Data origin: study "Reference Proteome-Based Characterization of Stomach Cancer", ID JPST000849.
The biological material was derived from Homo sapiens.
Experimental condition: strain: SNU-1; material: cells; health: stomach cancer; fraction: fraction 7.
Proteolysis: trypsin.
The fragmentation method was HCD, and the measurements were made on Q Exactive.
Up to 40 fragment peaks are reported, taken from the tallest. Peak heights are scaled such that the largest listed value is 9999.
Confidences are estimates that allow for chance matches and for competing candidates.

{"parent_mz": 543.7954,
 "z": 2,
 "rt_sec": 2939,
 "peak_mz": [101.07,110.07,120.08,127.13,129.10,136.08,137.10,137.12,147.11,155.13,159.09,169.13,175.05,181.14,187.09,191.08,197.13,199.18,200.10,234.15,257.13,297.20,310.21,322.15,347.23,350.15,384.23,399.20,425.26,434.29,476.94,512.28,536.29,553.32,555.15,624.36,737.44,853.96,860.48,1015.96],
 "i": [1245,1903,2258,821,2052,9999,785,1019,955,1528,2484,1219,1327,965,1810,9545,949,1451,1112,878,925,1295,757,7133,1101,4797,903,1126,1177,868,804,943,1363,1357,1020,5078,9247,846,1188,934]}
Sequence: YWLAQQAAK[+8.0142] [0.99]
Monoisotopic mass: 1085.5749 Da | Cleavages seen: 6 of 8 | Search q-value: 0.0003 | From protein: Large ribosomal subunit protein bL9m (MRPL9, Q9BYD2) | Residues: 250-258 | Observed mass: 1085.576 Da
Assignments:
* 101.07 = imm. Q
* 136.08 = imm. Y
* 137.12 = y1-H2O
* 155.13 = y1
* 159.09 = imm. W
* 200.10 = AQ internal
* 257.13 = QQ internal
* 297.20 = y3
* 322.15 = a2
* 350.15 = b2
* 399.20 = AQQA internal
* 425.26 = y4
* 536.29 = y5-NH3
* 553.32 = y5
* 624.36 = y6
* 737.44 = y7